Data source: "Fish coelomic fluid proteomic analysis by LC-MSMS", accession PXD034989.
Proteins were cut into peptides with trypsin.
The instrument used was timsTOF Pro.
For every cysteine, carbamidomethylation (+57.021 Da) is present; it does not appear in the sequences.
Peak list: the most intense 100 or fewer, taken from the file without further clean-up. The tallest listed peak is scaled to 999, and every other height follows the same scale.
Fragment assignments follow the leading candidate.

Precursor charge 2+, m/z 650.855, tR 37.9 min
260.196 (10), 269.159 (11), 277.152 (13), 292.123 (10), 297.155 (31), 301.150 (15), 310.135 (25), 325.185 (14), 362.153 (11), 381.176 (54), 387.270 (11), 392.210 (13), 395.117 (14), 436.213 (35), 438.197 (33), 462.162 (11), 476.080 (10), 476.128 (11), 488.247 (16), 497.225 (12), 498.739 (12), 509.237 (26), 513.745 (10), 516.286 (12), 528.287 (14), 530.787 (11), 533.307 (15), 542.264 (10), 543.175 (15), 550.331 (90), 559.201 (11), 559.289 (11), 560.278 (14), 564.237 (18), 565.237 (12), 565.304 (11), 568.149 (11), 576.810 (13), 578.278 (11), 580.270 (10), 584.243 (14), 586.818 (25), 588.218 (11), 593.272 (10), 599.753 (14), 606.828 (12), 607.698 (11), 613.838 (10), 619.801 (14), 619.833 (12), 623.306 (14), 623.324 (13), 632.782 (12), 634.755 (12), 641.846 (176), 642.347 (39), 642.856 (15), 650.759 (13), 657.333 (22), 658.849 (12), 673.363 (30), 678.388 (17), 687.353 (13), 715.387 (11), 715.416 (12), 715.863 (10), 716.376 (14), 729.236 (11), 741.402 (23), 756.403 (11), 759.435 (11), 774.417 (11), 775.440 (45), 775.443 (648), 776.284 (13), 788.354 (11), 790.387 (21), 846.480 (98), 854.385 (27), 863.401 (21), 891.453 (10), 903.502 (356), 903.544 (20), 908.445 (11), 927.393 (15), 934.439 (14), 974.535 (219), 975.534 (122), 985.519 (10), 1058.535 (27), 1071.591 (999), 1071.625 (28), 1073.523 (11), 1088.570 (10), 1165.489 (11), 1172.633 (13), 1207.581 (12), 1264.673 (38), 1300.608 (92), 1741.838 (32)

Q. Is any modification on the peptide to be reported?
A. None to report.

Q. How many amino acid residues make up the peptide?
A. Residue count: 12.

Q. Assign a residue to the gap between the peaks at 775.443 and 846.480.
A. Spacing 71.037 -> alanine (A), residue mass 71.037.

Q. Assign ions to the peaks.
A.
ion	m/z
y3	387.270
y4	550.331
y5	678.388
y6	775.443
y7	846.480
y8	903.502
y9	974.535
y10	1071.591
y11	1172.633
y11++	586.818
b7	623.306
y4-NH3	533.307
b3-NH3	310.135
b4-NH3	381.176
b5-NH3	438.197
b6-NH3	509.237
precursor-H2O++	641.846
int(APQ)	297.155
int(PQYV)	488.247
precursor-H2O++ iso1	642.347
y9 iso1	975.534

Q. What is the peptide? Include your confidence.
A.
1) QTPAGAPQYVLR: 99%

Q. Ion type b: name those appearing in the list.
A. b7.